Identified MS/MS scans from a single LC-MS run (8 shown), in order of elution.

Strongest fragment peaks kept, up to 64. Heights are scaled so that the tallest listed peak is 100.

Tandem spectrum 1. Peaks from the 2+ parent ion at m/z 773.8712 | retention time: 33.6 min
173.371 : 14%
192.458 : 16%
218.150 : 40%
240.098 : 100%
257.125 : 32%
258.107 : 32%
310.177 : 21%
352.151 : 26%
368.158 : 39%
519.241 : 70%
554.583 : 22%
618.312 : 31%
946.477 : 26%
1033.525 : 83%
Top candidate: EQQQSASAVVADDAK (fairly confident)
Modifications: none | Molecular formula: C62H103N19O27 | Bonds covered: 6 of 14
What each peak is: 240.098: b2-18 | 1033.525: y11 | 519.241: y5 | 218.150: y2 | 368.158: b3-18 | 257.125: int. QQ | 258.107: b2 | 618.312: y6 | 946.477: y10

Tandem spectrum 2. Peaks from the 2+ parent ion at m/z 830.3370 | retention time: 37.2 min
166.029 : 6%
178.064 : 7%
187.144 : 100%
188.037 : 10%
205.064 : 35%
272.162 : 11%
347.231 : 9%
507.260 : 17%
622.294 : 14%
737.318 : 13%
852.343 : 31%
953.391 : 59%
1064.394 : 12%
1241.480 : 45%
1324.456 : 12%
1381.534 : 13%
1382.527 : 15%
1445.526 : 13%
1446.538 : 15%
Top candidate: TIGM(ox)C(cam)QTDDDC(cam)SLK (confident)
Modifications: oxidation on M4, carbamidomethylation on C5 and carbamidomethylation on C11 | Molecular formula: C63H106N18O28S3 | Bonds covered: 9 of 13
What each peak is: 187.144: a2 | 953.391: y8 | 1241.480: y10 | 205.064: int. GM(ox) | 852.343: y7 | 507.260: y4 | 1446.538: y12 iso1 | 1382.527: y12-64 iso1 | 622.294: y5 | 1381.534: y12-64 | 1445.526: y12 | 737.318: y6 | 272.162: b3 | 347.231: y3

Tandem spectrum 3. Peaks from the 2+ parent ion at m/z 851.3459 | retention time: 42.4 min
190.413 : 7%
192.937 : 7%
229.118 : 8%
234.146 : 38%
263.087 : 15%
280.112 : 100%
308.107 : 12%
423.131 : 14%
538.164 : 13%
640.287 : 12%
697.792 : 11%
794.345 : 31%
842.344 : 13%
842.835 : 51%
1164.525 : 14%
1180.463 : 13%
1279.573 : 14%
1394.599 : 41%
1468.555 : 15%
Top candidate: C(cam)FDDEQIRDC(cam)ESK (fairly confident)
Modifications: carbamidomethylation on C1 and carbamidomethylation on C10 | Molecular formula: C67H104N20O28S2 | Bonds covered: 5 of 12
What each peak is: 280.112: a2 | 842.835: p-17(2+) | 1394.599: y11 | 234.146: y2 | 794.345: y6 | 1468.555: b11 | 1164.525: y9 | 1279.573: y10 | 423.131: b3 | 538.164: b4 | 842.344: p-18(2+) | 640.287: y10(2+) | 308.107: b2 | 697.792: y11(2+)

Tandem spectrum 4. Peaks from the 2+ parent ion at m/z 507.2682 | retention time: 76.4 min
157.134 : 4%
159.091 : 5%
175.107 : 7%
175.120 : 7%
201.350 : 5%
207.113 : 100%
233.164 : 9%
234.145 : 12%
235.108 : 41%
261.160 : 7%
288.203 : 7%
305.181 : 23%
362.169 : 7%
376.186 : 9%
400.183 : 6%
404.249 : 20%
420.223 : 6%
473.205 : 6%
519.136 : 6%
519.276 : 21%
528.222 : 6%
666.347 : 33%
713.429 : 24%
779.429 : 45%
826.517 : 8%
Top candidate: AYLFDVASK (confident)
Modifications: none | Molecular formula: C48H72N10O14 | Bonds covered: 6 of 8
What each peak is: 207.113: a2 | 779.429: y7 | 235.108: b2 | 666.347: y6 | 305.181: y3 | 519.276: y5 | 404.249: y4 | 234.145: y2 | 376.186: int. LFD | 233.164: int. LF-28 | 362.169: int. FDV | 261.160: int. LF

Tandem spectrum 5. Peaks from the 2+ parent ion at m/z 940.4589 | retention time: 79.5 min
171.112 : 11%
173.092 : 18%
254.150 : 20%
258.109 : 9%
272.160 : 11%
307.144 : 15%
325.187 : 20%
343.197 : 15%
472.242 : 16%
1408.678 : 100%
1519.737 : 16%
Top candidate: GLTAEPGTAVAEEYALC(cam)K (fairly confident)
Modifications: carbamidomethylation on C17 | Molecular formula: C81H130N20O29S | Bonds covered: 5 of 17
What each peak is: 1408.678: y13 | 325.187: b4-18 | 254.150: b3-18 | 173.092: int. TA | 472.242: b5 | 307.144: y2 | 343.197: b4 | 272.160: b3 | 171.112: b2

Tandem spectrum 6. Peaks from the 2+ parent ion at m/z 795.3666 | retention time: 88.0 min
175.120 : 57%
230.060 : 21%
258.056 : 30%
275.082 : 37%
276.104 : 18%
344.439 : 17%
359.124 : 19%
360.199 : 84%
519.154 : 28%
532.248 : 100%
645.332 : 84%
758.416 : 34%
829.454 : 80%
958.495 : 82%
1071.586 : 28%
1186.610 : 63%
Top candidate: C(cam)NEDLEALIGDANR (confident)
Modifications: carbamidomethylation on C1 | Molecular formula: C63H104N20O26S | Bonds covered: 10 of 13
What each peak is: 532.248: y5 | 645.332: y6 | 360.199: y3 | 958.495: y9 | 829.454: y8 | 1186.610: y11 | 175.120: y1 | 275.082: b2 | 758.416: y7 | 258.056: b2-17 | 1071.586: y10 | 519.154: b4

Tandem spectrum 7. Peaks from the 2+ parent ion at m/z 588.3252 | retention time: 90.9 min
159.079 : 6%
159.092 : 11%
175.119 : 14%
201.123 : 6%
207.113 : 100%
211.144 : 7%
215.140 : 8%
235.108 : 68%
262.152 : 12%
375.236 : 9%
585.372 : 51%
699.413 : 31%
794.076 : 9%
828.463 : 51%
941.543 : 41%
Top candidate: SFLENPLISR (confident)
Modifications: none | Molecular formula: C53H86N14O16 | Bonds covered: 7 of 9
What each peak is: 207.113: a2 | 235.108: b2 | 828.463: y7 | 585.372: y5 | 941.543: y8 | 699.413: y6 | 175.119: y1 | 262.152: y2 | 375.236: y3 | 211.144: int. PL | 201.123: int. IS

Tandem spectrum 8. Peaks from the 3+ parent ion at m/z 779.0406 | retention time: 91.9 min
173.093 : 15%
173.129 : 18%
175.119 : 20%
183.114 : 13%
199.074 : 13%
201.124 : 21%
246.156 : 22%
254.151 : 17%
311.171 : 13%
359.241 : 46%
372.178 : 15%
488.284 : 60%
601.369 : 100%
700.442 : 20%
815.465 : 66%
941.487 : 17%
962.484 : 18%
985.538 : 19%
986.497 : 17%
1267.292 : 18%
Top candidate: VTAEELQNASENSM(ox)DVLELAR (fairly confident)
Modifications: oxidation on M14 | Molecular formula: C95H159N27O39S | Bonds covered: 8 of 20
What each peak is: 601.369: y5 | 815.465: y7 | 488.284: y4 | 359.241: y3 | 246.156: y2 | 201.124: b2 | 700.442: y6 | 175.119: y1 | 985.538: y9-64 | 173.129: a2 | 254.151: b3-18 | 372.178: int. EEL | 173.093: int. TA | 183.114: b2-18

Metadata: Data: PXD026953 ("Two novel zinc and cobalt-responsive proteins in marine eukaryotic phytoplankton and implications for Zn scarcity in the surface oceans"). The sample: organism: Thalassiosira pseudonana; strain: CCMP1335; material: whole cells; treatment: cobalt added (no zinc); time: log phase; medium: EDTA-buffered trace metal seawater medium. Digestion was done with trypsin. Instrument for these spectra: Q Exactive.